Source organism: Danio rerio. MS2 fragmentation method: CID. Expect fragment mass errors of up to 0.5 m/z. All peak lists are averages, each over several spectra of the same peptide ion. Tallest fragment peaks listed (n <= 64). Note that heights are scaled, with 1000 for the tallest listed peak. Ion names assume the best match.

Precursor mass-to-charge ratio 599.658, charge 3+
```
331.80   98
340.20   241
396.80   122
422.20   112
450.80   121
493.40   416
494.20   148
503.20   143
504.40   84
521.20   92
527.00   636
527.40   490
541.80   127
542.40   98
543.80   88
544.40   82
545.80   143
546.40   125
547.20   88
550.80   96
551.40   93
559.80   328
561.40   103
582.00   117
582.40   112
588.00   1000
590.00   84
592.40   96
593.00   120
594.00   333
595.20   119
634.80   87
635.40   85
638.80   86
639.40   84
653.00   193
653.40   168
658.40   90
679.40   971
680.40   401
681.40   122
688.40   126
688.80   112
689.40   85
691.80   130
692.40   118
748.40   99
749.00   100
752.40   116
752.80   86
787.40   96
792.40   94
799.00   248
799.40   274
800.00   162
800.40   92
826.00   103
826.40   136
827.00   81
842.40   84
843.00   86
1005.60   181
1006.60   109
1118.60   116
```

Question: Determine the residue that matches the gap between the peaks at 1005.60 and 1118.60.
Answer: The observed gap, 113.00, agrees with the residue mass of leucine or isoleucine (L/I), 113.08.

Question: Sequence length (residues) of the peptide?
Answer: The peptide is 15 residues long.

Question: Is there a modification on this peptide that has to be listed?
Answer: No reportable modification.

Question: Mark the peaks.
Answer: {"422.20": "y3", "493.40": "y4", "679.40": "y5", "792.40": "y6", "634.80": "y10^2", "748.40": "y12^2", "799.00": "y13^2", "842.40": "y14^2", "658.40": "b6", "1005.60": "b9", "1118.60": "b10", "559.80": "b10^2", "653.00": "b11^2", "688.40": "b12^2", "752.40": "b13^2", "826.00": "b14^2", "594.00": "precursor-18^3", "494.20": "y4 13C", "680.40": "y5 13C", "1006.60": "b9 13C"}

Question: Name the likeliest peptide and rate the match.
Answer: LSTLDKFEAIWAQFK - almost certain

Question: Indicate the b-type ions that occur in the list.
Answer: b6, b9, b10, b11, b12, b13 and b14.

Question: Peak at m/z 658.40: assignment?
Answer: m/z 658.40 = b6; the first 6 residues (LSTLDK), charge 1+.